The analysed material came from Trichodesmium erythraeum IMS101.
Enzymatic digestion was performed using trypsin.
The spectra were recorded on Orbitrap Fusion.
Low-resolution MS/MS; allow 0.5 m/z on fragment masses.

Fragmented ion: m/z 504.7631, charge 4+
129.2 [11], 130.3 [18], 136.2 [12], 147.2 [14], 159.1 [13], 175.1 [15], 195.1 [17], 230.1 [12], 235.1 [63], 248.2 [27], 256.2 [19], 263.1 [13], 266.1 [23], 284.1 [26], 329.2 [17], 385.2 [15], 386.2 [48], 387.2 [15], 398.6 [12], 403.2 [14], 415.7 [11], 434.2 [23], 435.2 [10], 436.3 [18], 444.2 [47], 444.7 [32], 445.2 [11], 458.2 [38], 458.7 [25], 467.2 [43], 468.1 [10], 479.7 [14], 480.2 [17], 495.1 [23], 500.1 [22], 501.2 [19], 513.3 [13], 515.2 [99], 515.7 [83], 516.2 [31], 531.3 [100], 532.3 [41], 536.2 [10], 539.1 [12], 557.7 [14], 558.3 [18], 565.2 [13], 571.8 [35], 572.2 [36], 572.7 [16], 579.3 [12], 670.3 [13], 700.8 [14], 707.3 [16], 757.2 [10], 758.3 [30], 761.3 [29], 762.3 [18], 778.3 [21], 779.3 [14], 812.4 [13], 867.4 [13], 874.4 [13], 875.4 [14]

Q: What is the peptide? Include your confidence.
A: AAGHQLEAHNLLTEPWTK
Confidence: 0.99
Alternative assignments: none close

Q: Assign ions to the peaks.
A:
147.2,y1
248.2,y2
434.2,y3
531.3,y4
266.1,y4^2+
761.3,y6
874.4,y7
707.3,b7
778.3,b8
458.2,b9^2+
515.2,b10^2+
572.2,b11^2+
230.1,y2-18
513.3,y4-18
159.1,imm W
532.3,y4 isotope
762.3,y6 isotope

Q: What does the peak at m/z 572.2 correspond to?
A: The ion b11^2+ accounts for m/z 572.2: the first 11 residues (AAGHQLEAHNL), charge 2+.

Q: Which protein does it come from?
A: Nitrogenase-associated protein (Tery_3773, Q10Y53), residues 24 to 41.

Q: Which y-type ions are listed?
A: y1, y2, y3, y4, y6 and y7.

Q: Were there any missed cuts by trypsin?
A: No missed sites.